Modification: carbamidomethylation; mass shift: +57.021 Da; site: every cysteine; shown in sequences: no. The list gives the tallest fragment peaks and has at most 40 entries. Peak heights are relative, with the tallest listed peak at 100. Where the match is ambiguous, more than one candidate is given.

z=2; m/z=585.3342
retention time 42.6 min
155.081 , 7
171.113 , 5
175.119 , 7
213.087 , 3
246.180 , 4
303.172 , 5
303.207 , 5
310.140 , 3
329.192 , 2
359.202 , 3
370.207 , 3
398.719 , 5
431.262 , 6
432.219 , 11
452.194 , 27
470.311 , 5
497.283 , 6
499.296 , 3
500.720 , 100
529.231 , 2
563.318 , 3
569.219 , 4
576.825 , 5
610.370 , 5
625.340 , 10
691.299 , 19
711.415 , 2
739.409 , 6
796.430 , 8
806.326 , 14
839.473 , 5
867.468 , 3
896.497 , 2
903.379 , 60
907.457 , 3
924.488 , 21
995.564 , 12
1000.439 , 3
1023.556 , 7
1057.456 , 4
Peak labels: 246.180 -> y2 +VK, 431.262 -> y5 +GAG, 329.192 -> b3 +RAT, 497.283 -> b5 +PA, 610.370 -> b6 +L, 739.409 -> b7 +E, 370.207 -> b7(2+), 796.430 -> b8 +G, 398.719 -> b8(2+), 867.468 -> b9 +A, 924.488 -> b10 +G, 1023.556 -> b11 +V, 907.457 -> b10-NH3, 711.415 -> a7, 839.473 -> a9, 896.497 -> a10, 995.564 -> a11, 576.825 -> precursor-NH3(2+)
ID: RATPALEGAGVK
Probability: 0.99
Theoretical neutral mass: 1168.6564 Da; Precursor error: -2.2 ppm; Share of listed intensity explained: 26%; Bond coverage: 8 of 11; Source protein: Pirin domain protein (SPO1737, Q5LSN0); Position in protein: 11-22; Neutral mass: 1168.654 Da
Looks chimeric with: LGPPDGSDEGAR (2+, m/z 585.77): 171.113 -> b2, 175.119 -> y1, 432.219 -> y4, 691.299 -> y7, 806.326 -> y8, 903.379 -> y9, 1057.456 -> y11

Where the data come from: The study covers Alteromonas macleodii and Ruegeria pomeroyi DSS-3. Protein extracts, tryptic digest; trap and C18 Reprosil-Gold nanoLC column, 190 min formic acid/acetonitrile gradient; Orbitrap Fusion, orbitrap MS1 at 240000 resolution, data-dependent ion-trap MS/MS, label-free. The sample: strain: DSS-3; material: cells; medium: acetate. For digestion, trypsin was used. Measurements were performed with Orbitrap Fusion as the instrument.